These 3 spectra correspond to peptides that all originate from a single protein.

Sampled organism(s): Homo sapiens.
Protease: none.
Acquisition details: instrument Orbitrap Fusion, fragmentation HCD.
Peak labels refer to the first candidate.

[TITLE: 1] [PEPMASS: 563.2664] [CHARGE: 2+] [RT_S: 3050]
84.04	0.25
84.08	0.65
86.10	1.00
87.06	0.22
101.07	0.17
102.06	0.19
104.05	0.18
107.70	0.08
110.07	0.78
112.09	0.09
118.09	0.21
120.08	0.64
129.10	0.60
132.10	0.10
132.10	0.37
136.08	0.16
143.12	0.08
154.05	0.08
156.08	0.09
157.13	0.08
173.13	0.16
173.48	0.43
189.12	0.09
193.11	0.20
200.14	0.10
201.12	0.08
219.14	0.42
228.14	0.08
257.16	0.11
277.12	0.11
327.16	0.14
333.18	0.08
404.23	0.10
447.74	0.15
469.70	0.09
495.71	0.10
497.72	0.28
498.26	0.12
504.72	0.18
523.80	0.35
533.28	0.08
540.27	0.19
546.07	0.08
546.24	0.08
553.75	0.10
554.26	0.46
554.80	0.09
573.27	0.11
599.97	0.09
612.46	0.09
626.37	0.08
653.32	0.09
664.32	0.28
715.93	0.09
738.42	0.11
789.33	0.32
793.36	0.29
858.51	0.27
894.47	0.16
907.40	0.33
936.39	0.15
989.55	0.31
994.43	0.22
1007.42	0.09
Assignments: 132.10 (y1); 219.14 (y2); 333.18 (y3); 257.16 (b2); 404.23 (b3); 533.28 (b4); 664.32 (b5); 793.36 (b6); 907.40 (b7); 994.43 (b8); 497.72 (b8^2); 201.12 (y2-18); 554.26 (precursor-18^2); 84.04 (E-18 immonium); 84.08 (K-17 immonium); 86.10 (L/I immonium); 87.06 (N immonium); 101.07 (Q immonium); 102.06 (E immonium); 104.05 (M immonium); 120.08 (F immonium)
Top hit: KQFEMENSL (secure, 99%)
Probable co-eluting peptide: HMIRDIQTL/2 at m/z 563.81, with 653.32 (b5); 858.51 (y7); 894.47 (b7); 989.55 (y8)

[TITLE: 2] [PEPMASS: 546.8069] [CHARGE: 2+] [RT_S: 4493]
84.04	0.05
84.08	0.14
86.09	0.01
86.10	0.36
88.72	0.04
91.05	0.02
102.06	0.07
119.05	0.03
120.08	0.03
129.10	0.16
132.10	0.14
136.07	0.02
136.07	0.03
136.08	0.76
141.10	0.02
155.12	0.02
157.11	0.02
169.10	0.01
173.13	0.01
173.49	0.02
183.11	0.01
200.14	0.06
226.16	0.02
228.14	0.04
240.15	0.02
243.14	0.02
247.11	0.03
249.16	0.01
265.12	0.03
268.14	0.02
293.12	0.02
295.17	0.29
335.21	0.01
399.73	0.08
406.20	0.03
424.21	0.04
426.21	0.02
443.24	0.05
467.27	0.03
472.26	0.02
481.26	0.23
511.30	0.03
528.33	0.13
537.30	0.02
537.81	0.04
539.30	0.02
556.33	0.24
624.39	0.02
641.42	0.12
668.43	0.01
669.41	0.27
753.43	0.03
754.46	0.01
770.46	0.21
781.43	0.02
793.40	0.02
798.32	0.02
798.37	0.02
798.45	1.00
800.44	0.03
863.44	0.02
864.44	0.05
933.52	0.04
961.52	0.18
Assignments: 132.10 (y1); 295.17 (y2); 424.21 (y3); 537.30 (y4); 443.24 (b4); 556.33 (b5); 669.41 (b6); 335.21 (b6^2); 798.45 (b7); 399.73 (b7^2); 961.52 (b8); 481.26 (b8^2); 406.20 (y3-18); 268.14 (b2-17); 426.21 (b4-17); 539.30 (b5-17); 781.43 (b7-17); 472.26 (b8-18^2); 528.33 (a5); 641.42 (a6); 770.46 (a7); 933.52 (a8); 537.81 (precursor-18^2); 243.14 (IE internal); 265.12 (EY-28 internal); 293.12 (EY internal); 84.04 (E-18 immonium); 86.10 (L/I immonium); 102.06 (E immonium); 136.08 (Y immonium)
Top hit: RQASIIEYL (secure, 99%)

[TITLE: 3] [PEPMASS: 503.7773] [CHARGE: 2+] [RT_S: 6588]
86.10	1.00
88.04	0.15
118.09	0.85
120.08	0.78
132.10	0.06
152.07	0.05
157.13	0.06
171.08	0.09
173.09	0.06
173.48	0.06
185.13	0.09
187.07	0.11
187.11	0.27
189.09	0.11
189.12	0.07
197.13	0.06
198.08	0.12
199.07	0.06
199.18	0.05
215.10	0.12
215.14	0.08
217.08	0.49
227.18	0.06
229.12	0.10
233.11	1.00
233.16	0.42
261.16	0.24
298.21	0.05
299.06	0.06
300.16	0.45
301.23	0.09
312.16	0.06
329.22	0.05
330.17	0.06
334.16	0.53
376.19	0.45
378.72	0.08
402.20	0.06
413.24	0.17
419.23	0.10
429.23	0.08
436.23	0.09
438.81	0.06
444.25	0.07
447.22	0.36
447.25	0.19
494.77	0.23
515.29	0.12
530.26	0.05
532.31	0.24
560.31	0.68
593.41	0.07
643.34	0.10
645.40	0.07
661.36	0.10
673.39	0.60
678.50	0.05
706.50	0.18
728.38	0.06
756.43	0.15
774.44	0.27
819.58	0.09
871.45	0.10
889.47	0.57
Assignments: 118.09 (y1); 233.11 (y2); 334.16 (y3); 447.25 (y4); 261.16 (b2); 376.19 (b3); 447.22 (b4); 560.31 (b5); 673.39 (b6); 774.44 (b7); 889.47 (b8); 215.10 (y2-18); 429.23 (y4-18); 728.38 (y7-18); 756.43 (b7-18); 871.45 (b8-18); 233.16 (a2); 419.23 (a4); 532.31 (a5); 645.40 (a6); 494.77 (precursor-18^2); 157.13 (AL-28 internal); 185.13 (AL internal); 187.07 (DA internal); 189.09 (TD-28 internal); 197.13 (LT-18 internal); 199.07 (TD-18 internal); 199.18 (LL-28 internal); 215.14 (LT internal); 217.08 (TD internal); 227.18 (LL internal); 229.12 (LD internal); 298.21 (ALL internal); 300.16 (LDA internal); 312.16 (LTD-18 internal); 330.17 (LTD internal); 413.24 (LDAL internal); 86.10 (L/I immonium); 88.04 (D immonium); 120.08 (F immonium)
Top hit: FLDALLTDV (secure, 99%)

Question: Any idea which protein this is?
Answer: ATPase family AAA domain-containing protein 5 (ATAD5, Q96QE3).